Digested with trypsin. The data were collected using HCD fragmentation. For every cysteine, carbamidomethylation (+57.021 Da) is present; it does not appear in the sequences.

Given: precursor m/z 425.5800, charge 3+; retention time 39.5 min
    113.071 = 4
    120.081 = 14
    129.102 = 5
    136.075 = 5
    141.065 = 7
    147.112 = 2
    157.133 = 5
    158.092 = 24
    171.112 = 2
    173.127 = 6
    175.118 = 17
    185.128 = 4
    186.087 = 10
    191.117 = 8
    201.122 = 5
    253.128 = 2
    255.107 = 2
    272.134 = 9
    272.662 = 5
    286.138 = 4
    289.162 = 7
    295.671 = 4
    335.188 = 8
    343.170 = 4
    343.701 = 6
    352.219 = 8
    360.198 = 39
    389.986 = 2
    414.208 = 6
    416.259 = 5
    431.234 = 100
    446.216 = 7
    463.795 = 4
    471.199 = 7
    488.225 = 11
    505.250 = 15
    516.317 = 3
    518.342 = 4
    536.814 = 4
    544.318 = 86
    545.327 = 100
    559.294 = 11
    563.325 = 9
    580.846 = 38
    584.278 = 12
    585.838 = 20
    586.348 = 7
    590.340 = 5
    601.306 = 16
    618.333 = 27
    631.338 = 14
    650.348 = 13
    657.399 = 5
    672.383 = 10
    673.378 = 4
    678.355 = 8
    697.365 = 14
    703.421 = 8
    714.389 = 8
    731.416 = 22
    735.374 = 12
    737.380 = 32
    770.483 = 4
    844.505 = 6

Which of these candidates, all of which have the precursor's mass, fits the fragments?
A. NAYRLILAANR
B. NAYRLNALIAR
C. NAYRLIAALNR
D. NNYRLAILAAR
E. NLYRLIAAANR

Result: A, NAYRLILAANR. b and y ions with a match: 17 for A, 10 for B, 14 for C, 2 for D and 6 for E.

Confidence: 99%
Fragment assignments:
mz,ion
136.075,Y immonium
157.133,LA-CO internal
158.092,a2
175.118,y1
185.128,LA internal
186.087,b2
253.128,b4++
272.134,y2-NH3
272.662,y5++
289.162,y2
343.170,y3-NH3
360.198,y3
414.208,y4-NH3
431.234,y4
463.795,y8++
488.225,b4-NH3
505.250,b4
536.814,y9-NH3++
544.318,y5
545.327,y9++
580.846,y10++
590.340,a5
601.306,b5-NH3
618.333,b5
657.399,y6
703.421,a6
714.389,b6-NH3
731.416,b6
770.483,y7
844.505,b7